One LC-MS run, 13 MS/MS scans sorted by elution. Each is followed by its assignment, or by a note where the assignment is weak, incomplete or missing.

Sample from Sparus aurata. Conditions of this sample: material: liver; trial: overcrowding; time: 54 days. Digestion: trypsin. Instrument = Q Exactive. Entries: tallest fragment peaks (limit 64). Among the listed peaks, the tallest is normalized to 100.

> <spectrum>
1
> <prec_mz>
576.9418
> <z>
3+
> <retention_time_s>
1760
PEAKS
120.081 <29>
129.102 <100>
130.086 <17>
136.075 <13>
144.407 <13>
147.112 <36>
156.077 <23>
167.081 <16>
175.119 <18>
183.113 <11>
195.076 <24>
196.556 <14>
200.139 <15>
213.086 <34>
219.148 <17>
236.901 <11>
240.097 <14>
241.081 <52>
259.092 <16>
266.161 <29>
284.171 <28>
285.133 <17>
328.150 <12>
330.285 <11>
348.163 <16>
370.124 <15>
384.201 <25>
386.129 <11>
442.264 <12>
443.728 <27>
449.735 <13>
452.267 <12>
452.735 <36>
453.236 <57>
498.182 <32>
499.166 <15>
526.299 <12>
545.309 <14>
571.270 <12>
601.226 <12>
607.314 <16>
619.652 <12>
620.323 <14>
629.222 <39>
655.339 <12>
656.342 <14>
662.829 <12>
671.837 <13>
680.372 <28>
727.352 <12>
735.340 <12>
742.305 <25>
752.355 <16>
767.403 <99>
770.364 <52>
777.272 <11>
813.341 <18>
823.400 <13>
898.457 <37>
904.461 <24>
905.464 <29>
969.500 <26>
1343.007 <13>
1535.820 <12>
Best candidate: QEEEMLAKDEELHK
Confidence: 0.99
PTMs: none; Formula: C72H117N19O28S; Calculated mass: 1727.8036 Da; Explained intensity: 45%
Annotation: 147.112 -> y1 +K | 284.171 -> y2 +H | 526.299 -> y4 +EL | 655.339 -> y5 +E | 770.364 -> y6 +D | 898.457 -> y7 +K | 449.735 -> y7++ | 969.500 -> y8 +A | 607.314 -> y10++ +ML | 671.837 -> y11++ +E | 129.102 -> y1-H2O | 130.086 -> y1-NH3 | 266.161 -> y2-H2O | 752.355 -> y6-H2O | 662.829 -> y11-H2O++ | 727.352 -> y12-H2O++ | 240.097 -> b2-H2O | 241.081 -> b2-NH3 | 370.124 -> b3-NH3 | 498.182 -> b4-H2O | 499.166 -> b4-NH3 | 629.222 -> b5-H2O | 742.305 -> b6-H2O | 813.341 -> b7-H2O | 571.270 -> prec-NH3+++
Looks chimeric with: VFHSTQYIR, 2+, precursor 575.80. Ions: 175.119 -> y1 | 384.201 -> b3 | 680.372 -> y5 | 767.403 -> y6 | 904.461 -> y7

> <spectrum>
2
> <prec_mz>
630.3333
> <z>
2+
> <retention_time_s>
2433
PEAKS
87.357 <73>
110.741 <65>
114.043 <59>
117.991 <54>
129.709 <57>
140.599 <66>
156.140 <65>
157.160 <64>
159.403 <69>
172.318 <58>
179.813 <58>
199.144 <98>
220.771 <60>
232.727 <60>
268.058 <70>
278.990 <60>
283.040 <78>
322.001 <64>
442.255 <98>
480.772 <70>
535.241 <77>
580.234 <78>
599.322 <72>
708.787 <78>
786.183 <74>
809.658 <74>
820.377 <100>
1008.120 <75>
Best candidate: VVIQGSDDIASR
Confidence: 0.60
Annotation: 820.377 -> y8 | 199.144 -> b2 +VV

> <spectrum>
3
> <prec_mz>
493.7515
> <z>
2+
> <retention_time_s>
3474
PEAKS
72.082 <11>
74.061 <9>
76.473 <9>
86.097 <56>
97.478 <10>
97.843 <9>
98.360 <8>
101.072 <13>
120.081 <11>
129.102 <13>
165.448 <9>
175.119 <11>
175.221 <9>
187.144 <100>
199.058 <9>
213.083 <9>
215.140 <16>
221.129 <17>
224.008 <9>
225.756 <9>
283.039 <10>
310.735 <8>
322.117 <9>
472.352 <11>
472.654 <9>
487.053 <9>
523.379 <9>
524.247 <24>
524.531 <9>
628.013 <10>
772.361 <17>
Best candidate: TLTFYGER
Confidence: 0.90
PTMs: none; Formula: C45H67N11O14; Calculated mass: 985.4869 Da; Explained intensity: 52%
Annotation: 175.119 -> y1 +R | 524.247 -> y4 +YGE | 772.361 -> y6 +TF | 215.140 -> b2 +TL | 74.061 -> a1 | 187.144 -> a2 | 86.097 -> Imm-L/I | 120.081 -> Imm-F

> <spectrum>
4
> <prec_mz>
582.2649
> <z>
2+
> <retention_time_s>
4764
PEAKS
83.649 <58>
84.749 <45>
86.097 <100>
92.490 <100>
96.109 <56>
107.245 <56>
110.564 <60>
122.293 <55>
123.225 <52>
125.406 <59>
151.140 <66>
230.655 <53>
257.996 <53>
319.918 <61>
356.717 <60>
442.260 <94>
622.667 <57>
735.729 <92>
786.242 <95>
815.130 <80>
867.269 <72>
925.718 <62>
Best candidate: RREEEEC[Carbamidomethyl]R
Confidence: 0.60
Annotation: 442.260 -> b3 +RRE

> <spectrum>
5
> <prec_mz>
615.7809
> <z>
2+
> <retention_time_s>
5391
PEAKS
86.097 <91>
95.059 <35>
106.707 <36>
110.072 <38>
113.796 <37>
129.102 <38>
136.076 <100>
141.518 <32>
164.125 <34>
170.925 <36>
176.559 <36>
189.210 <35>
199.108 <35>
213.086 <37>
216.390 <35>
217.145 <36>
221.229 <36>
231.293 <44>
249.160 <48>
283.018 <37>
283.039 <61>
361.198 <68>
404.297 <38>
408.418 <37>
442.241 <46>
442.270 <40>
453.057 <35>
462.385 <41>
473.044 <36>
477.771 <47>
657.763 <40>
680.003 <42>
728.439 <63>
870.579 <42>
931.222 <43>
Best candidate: DPAPTSWDWR
Confidence: 0.60
Annotation: 361.198 -> y2 +WR | 213.086 -> b2 +DP

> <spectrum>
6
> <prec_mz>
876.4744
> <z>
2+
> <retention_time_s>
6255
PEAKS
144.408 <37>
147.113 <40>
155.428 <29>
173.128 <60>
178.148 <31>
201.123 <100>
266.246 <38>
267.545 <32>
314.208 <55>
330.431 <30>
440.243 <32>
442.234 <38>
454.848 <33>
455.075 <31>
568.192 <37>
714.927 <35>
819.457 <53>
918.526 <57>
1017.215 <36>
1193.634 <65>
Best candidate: SLLSSATSSVGQSLTSVK
Confidence: 0.90
PTMs: none; Formula: C73H130N20O29; Calculated mass: 1750.9313 Da; Explained intensity: 50%
Annotation: 147.113 -> y1 +K | 819.457 -> y8 | 918.526 -> y9 +V | 1193.634 -> y12 +TSS | 201.123 -> b2 +SL | 314.208 -> b3 +L | 173.128 -> a2

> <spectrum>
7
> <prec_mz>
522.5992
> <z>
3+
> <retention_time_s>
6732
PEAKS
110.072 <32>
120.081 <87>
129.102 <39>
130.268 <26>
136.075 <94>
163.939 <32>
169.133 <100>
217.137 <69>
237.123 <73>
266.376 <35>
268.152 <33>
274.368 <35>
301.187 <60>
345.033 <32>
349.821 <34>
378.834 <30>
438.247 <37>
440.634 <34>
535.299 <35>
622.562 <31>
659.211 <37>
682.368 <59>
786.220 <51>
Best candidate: IMTYLFDFPHGPK
Confidence: 0.90
PTMs: none; Formula: C76H108N16O18S; Calculated mass: 1564.7748 Da; Explained intensity: 50%
Annotation: 301.187 -> y3 +GPK | 438.247 -> y4 +H | 535.299 -> y5 +P | 268.152 -> y5++ | 682.368 -> y6 +F | 129.102 -> y1-H2O | 217.137 -> a2 | 110.072 -> Imm-H | 120.081 -> Imm-F | 136.075 -> Imm-Y

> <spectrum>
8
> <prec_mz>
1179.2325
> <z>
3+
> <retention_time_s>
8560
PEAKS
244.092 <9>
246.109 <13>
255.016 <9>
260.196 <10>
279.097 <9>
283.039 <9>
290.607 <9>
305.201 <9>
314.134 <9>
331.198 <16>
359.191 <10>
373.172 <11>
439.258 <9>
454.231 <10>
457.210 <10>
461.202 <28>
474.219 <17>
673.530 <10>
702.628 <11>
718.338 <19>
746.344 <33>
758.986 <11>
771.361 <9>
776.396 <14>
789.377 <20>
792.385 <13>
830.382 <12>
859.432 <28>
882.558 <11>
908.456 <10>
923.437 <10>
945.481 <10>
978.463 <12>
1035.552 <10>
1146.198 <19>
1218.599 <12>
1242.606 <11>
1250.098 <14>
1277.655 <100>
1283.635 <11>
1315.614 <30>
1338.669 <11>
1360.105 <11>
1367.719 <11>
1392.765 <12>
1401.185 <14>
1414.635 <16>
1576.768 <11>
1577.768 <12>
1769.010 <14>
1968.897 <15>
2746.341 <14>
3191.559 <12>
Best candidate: TSGLDYVAVMPPHIADDLPLTENYM[Oxidation]AAENMLK
Confidence: 0.60
Close rivals: TSGLDYVAVMPPHIADDLPLTENYMAAENM[Oxidation]LK (confidence 0.25)
Annotation for the first candidate: 260.196 -> y2 +LK | 776.396 -> y7 | 923.437 -> y8 +M[Oxidation] | 1250.098 -> y22++ | 1315.614 -> y23++ +M | 246.109 -> b3 +TSG | 359.191 -> b4 +L | 474.219 -> b5 +D | 859.432 -> y8-CH4SO | 1576.768 -> y14-CH4SO | 718.338 -> b7-H2O | 789.377 -> b8-H2O | 331.198 -> a4 | 1577.768 -> y14-CH4SO isotope

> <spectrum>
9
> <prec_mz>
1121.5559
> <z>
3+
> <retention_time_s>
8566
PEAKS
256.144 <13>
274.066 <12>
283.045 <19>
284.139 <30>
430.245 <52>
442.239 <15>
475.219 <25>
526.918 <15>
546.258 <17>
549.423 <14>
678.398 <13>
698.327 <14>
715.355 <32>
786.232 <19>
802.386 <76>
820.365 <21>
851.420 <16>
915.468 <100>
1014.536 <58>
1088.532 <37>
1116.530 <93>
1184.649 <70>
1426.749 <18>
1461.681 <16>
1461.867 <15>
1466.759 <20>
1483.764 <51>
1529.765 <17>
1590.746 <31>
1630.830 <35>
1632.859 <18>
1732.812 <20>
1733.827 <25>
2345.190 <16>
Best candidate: GEDFVDRPSIPTFEAAFGNQGLVLSNGNPWK
Confidence: 0.90
PTMs: none; Formula: C152H224N40O47; Calculated mass: 3361.6368 Da; Explained intensity: 78%
Annotation: 430.245 -> y3 +PWK | 715.355 -> y6 +NGN | 802.386 -> y7 +S | 915.468 -> y8 +L | 1014.536 -> y9 +V | 1184.649 -> y11 +GL | 1426.749 -> y13 +NQ | 1483.764 -> y14 +G | 1630.830 -> y15 +F | 1116.530 -> b10 | 1461.681 -> b13 +PTF | 1590.746 -> b14 +E | 1732.812 -> b16 +AA | 698.327 -> y6-NH3 | 1088.532 -> a10 | 256.144 -> internal PW-CO | 284.139 -> internal PW | 475.219 -> internal PTFE | 546.258 -> internal PTFEA | 1733.827 -> b16 isotope

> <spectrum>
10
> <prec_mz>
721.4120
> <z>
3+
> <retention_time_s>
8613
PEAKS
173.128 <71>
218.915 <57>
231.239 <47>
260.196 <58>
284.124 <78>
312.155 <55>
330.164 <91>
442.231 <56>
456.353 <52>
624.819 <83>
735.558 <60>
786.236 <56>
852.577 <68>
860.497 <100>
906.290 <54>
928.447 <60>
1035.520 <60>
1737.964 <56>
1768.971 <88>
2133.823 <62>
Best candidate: LSELPADVFSHAPLVNLVLK
Confidence: 0.60
Annotation: 260.196 -> y2 +LK | 860.497 -> y16++ | 330.164 -> b3 +LSE | 312.155 -> b3-H2O | 173.128 -> a2 | 284.124 -> internal PAD

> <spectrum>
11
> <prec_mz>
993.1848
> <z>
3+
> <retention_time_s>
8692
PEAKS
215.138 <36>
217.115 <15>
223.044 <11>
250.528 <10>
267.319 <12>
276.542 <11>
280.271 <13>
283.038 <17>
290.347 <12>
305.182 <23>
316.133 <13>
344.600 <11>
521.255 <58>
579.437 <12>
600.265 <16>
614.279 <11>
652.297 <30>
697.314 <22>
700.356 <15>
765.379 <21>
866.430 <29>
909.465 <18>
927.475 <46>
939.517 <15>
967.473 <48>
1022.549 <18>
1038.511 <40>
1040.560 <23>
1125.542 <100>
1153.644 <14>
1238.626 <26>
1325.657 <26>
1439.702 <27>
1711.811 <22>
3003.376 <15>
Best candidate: TLEGQDAVIIILGTNNSLSATTLMSEGTK
Confidence: 0.99
PTMs: none; Formula: C126H217N33O47S; Calculated mass: 2976.5325 Da; Explained intensity: 75%
Annotation: 305.182 -> y3 +GTK | 521.255 -> y5 +SE | 652.297 -> y6 +M | 765.379 -> y7 +L | 866.430 -> y8 +T | 967.473 -> y9 +T | 1038.511 -> y10 +A | 1125.542 -> y11 +S | 1238.626 -> y12 +L | 1325.657 -> y13 +S | 1439.702 -> y14 +N | 1711.811 -> y17 +GTN | 215.138 -> b2 +TL | 927.475 -> b9 | 1040.560 -> b10 +I | 1153.644 -> b11 +I | 697.314 -> b7-H2O | 909.465 -> b9-H2O | 1022.549 -> b10-H2O

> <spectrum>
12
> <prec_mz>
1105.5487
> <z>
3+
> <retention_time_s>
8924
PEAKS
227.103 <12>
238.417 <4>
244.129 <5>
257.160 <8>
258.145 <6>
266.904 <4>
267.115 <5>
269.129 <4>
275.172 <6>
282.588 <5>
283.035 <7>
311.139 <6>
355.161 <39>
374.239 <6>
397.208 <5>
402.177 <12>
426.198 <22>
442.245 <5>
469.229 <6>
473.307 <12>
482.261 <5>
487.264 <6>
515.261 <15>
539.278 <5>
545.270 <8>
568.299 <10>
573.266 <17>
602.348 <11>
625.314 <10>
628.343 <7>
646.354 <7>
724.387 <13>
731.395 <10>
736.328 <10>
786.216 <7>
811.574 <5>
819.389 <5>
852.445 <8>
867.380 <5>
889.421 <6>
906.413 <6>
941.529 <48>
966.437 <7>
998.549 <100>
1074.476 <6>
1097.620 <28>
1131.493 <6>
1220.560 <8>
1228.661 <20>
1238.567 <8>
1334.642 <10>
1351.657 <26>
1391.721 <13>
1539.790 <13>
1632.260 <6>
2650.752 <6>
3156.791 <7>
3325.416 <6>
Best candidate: GFQSILGGEYDALPEQAFYMVGPIEEVVQK
Confidence: 0.90
PTMs: none; Formula: C152H228N34O47S; Calculated mass: 3313.6217 Da; Explained intensity: 71%
Annotation: 275.172 -> y2 +QK | 374.239 -> y3 +V | 473.307 -> y4 +V | 602.348 -> y5 +E | 731.395 -> y6 +E | 941.529 -> y8 +PI | 998.549 -> y9 +G | 1097.620 -> y10 +V | 1228.661 -> y11 +M | 1391.721 -> y12 +Y | 646.354 -> b6 | 1238.567 -> b12 | 1351.657 -> b13 +L | 257.160 -> y2-H2O | 258.145 -> y2-NH3 | 402.177 -> b4-H2O | 515.261 -> b5-H2O | 628.343 -> b6-H2O | 1220.560 -> b12-H2O | 227.103 -> internal PE | 311.139 -> internal FY | 355.161 -> internal PEQ | 397.208 -> internal DALP | 426.198 -> internal PEQA | 469.229 -> internal PIEE | 568.299 -> internal PIEEV | 573.266 -> internal PEQAF | 736.328 -> internal PEQAFY

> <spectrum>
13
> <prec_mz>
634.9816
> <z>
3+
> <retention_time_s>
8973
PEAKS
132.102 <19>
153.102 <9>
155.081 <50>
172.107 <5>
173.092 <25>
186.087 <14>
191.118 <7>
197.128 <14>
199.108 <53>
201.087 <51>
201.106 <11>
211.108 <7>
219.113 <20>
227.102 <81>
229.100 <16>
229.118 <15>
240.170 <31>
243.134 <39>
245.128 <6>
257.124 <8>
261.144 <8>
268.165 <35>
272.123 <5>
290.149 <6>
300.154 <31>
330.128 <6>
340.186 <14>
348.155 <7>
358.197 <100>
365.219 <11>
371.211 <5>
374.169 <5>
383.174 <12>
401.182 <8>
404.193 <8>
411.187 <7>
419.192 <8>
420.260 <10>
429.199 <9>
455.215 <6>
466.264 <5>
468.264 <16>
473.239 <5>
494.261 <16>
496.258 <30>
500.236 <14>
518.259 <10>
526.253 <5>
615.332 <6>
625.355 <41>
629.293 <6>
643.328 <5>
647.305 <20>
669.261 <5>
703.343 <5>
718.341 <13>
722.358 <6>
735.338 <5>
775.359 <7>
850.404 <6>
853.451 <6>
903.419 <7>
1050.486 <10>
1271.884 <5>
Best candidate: AEVEAFAGQFPMPGLPEL
Confidence: 0.99
PTMs: none; Formula: C88H131N19O26S; Calculated mass: 1901.9233 Da; Explained intensity: 82%
Annotation: 132.102 -> y1 +L | 261.144 -> y2 +E | 358.197 -> y3 +P | 625.355 -> y6 +PGL | 853.451 -> y8 +PM | 201.087 -> b2 +AE | 300.154 -> b3 +V | 429.199 -> b4 +E | 500.236 -> b5 +A | 647.305 -> b6 +F | 718.341 -> b7 +A | 775.359 -> b8 +G | 903.419 -> b9 +Q | 1050.486 -> b10 +F | 243.134 -> y2-H2O | 340.186 -> y3-H2O | 411.187 -> b4-H2O | 629.293 -> b6-H2O | 173.092 -> a2 | 155.081 -> internal PG | 186.087 -> internal GQ | 191.118 -> internal AF-CO | 199.108 -> internal PE-CO | 201.106 -> internal PM-CO | 211.108 -> internal EV-H2O | 219.113 -> internal AF | 227.102 -> internal PE | 229.100 -> internal PM | 229.118 -> internal EV | 245.128 -> internal FP | 257.124 -> internal AGQ | 268.165 -> internal PGL | 290.149 -> internal AFA | 348.155 -> internal EAF | 365.219 -> internal PGLP | 383.174 -> internal PMPG | 404.193 -> internal FAGQ | 419.192 -> internal EAFA | 494.261 -> internal PGLPE | 496.258 -> internal PMPGL